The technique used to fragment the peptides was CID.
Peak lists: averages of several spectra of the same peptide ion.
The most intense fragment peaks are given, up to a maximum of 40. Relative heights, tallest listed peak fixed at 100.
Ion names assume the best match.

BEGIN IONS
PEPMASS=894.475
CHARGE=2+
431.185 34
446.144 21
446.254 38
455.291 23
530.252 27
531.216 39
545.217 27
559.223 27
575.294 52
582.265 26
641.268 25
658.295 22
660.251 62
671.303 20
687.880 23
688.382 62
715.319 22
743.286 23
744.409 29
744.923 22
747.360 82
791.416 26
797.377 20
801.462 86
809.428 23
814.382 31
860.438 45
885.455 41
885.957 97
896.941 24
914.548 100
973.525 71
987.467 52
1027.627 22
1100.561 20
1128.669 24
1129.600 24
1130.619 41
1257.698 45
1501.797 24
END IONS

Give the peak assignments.
m/z 446.254: y4
m/z 575.294: y5 +E
m/z 688.382: y6 +L
m/z 801.462: y7 +L
m/z 914.548: y8 +L
m/z 1027.627: y9 +L
m/z 1128.669: y10 +T
m/z 1257.698: y11 +E
m/z 531.216: b4
m/z 660.251: b5 +E
m/z 987.467: b8 +TLL
m/z 1100.561: b9 +L
m/z 743.286: b6-H2O
m/z 885.455: precursor-H2O(2+)
m/z 885.957: precursor-NH3(2+)

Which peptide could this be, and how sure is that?
WTDQETLLLLEGIEK
ID confidence: 0.99

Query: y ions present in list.
y4, y5, y6, y7, y8, y9, y10 and y11.

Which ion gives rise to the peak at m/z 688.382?
Identity of m/z 688.382: y6 - the last 6 residues (LEGIEK), charge 1+.

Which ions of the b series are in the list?
b4, b5, b8 and b9.